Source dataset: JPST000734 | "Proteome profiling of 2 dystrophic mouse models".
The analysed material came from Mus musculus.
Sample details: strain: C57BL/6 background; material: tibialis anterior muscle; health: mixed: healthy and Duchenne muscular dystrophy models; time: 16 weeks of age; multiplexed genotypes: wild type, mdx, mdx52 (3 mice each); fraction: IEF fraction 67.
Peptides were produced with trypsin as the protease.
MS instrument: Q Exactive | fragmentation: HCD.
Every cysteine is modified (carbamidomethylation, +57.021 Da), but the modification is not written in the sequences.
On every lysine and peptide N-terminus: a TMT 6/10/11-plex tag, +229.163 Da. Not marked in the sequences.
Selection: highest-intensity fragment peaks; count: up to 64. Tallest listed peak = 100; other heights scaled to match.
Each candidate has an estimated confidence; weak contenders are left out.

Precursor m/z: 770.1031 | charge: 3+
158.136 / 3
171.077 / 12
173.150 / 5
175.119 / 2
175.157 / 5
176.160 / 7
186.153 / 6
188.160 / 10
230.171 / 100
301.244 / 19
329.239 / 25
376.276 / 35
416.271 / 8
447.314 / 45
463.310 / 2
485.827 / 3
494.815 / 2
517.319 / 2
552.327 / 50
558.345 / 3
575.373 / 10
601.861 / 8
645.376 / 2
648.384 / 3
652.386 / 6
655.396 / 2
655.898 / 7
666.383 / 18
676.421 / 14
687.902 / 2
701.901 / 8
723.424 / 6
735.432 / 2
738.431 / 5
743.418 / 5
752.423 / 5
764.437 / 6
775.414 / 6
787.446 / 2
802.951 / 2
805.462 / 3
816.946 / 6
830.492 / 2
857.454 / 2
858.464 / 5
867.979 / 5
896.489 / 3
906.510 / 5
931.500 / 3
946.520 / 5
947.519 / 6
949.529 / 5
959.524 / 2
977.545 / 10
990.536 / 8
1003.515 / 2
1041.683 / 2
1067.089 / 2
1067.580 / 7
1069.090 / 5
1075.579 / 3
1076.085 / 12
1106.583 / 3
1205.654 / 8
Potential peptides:
- VSTGGKDVEATETQAK [very strong]
Mods: only the fixed ones; Elemental formula: C90[13C]12H173N22[15N]3O34; Precursor error: -0.7 ppm; Bonds covered: 14 of 15; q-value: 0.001; Measured neutral mass: 2307.287 Da; Order not fixed by the main ion series: G5-K6
Explained peaks: {"230.171": "tag ion", "552.327": "b7++", "447.314": "y2+", "376.276": "y1+", "329.239": "b1+", "301.244": "a1+", "666.383": "b9++", "676.421": "y4+", "977.545": "y7+", "575.373": "y3+", "1205.654": "y9+", "601.861": "b8++", "701.901": "b10++", "416.271": "b2+", "990.536": "y15++", "816.946": "b12++", "752.423": "b11++", "858.464": "b13-H2O++", "743.418": "b11-H2O++", "867.979": "y12++", "906.510": "y6+", "558.345": "y3-NH3+", "805.462": "y5+", "1106.583": "y8+", "931.500": "b14++", "896.489": "y13++", "494.815": "b6++", "787.446": "y5-H2O+", "517.319": "b3+"}